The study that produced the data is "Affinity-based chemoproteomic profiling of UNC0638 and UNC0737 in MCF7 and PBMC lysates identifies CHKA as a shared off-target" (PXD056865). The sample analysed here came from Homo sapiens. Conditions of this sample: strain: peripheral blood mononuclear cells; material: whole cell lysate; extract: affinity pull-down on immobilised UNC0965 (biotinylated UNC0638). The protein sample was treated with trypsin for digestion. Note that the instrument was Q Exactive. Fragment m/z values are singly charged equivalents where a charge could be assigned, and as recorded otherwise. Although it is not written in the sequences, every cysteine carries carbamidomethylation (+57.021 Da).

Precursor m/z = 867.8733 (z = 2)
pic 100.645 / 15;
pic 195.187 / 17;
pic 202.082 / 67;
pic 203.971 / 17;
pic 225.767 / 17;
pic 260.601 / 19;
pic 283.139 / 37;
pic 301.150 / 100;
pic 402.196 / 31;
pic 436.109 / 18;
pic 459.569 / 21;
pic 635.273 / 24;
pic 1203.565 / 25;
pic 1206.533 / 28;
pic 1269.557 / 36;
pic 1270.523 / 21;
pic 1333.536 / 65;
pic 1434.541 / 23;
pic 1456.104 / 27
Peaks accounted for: {"1333.536": "y10", "202.082": "b2", "301.150": "b3", "402.196": "b4", "1269.557": "y10-CH4SO", "283.139": "b3-H2O"}
Top candidate: NSVTPDM(+15.99)MEEM(+15.99)YKK
Estimated probability: 20%
Competing matches: NSVTPDMM(+15.99)EEM(+15.99)YKK (prob. 20%); NSVTPDM(+15.99)M(+15.99)EEMYKK (prob. 20%)
The fragments leave the site open.